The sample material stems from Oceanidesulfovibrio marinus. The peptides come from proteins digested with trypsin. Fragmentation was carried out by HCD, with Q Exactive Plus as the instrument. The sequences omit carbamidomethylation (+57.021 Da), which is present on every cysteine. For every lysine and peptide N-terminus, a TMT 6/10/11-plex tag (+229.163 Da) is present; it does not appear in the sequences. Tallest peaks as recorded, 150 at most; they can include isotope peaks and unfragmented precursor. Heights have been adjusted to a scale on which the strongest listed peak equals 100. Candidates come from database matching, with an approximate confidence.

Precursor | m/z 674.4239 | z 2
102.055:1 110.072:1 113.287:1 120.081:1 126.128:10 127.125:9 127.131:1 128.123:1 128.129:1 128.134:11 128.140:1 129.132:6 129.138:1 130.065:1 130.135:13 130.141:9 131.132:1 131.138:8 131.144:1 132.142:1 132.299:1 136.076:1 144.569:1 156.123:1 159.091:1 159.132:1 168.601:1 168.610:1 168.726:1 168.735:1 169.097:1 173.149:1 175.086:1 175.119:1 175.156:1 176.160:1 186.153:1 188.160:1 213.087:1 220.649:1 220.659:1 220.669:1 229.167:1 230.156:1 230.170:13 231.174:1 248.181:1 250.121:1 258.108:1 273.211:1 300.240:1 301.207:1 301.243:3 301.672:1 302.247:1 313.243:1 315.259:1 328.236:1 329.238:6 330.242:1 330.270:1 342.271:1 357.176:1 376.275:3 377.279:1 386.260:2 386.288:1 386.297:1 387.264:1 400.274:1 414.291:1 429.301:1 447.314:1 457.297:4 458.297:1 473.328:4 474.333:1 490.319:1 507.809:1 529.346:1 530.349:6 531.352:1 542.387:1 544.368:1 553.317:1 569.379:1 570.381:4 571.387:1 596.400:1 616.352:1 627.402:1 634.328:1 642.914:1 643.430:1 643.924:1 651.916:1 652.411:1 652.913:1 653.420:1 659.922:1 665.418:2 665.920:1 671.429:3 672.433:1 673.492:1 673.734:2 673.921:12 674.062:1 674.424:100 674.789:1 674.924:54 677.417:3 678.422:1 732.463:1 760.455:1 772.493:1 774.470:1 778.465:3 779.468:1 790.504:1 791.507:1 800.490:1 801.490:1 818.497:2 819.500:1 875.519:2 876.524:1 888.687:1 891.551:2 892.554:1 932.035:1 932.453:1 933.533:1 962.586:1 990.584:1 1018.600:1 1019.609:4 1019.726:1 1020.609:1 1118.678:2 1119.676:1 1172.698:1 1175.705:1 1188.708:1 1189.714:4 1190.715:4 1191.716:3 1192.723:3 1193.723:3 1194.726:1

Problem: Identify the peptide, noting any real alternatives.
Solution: VGALTFGPK
Confidence: confident
Competing matches: none close

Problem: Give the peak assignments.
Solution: 674.424 (parent 2+); 674.924 (parent 2+ 13C); 230.170 (cleaved tag); 130.135 (reporter ion); 128.134 (reporter ion); 126.128 (reporter ion); 127.125 (reporter ion); 130.141 (reporter ion); 131.138 (reporter ion); 329.238 (b1); 530.349 (y3); 129.132 (reporter ion); 457.297 (b3); 1019.609 (y8); 473.328 (y2); 570.381 (b4); 671.429 (b5); 778.465 (y5); 301.243 (a1); 677.417 (y4); 376.275 (y1); 875.519 (b7); 665.418 (parent-H2O 2+); 818.497 (b6); 386.260 (b2); 891.551 (y6); 1020.609 (y8 13C); 665.920 (parent-H2O 2+ 13C); 231.174 (cleaved tag 13C); 531.352 (y3 13C); 129.138 (reporter ion); 429.301 (a3); 678.422 (y4 13C); 876.524 (b7 13C); 542.387 (a4); 962.586 (y7); 643.430 (a5); 779.468 (y5 13C); 819.500 (b6 13C); 458.297 (b3 13C); 127.131 (reporter ion); 672.433 (b5 13C); 128.129 (reporter ion); 474.333 (y2 13C); 120.081 (imm. F); 571.387 (b4 13C); 330.242 (b1 13C); 892.554 (y6 13C); 790.504 (a6); 800.490 (b6-H2O); 387.264 (b2 13C); 131.132 (reporter ion); 131.144 (reporter ion); 377.279 (y1 13C); 132.142 (reporter ion 13C); 801.490 (b6-H2O 13C); 302.247 (a1 13C); 128.140 (reporter ion); 791.507 (a6 13C); 760.455 (y5-H2O); 128.123 (reporter ion)

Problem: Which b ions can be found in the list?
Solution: b1, b2, b3, b4, b5, b6 and b7.

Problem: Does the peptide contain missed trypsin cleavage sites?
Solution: No site was missed.

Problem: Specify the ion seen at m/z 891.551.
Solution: The signal at m/z 891.551 is annotated y6: the last 6 residues (LTFGPK), charge 1+.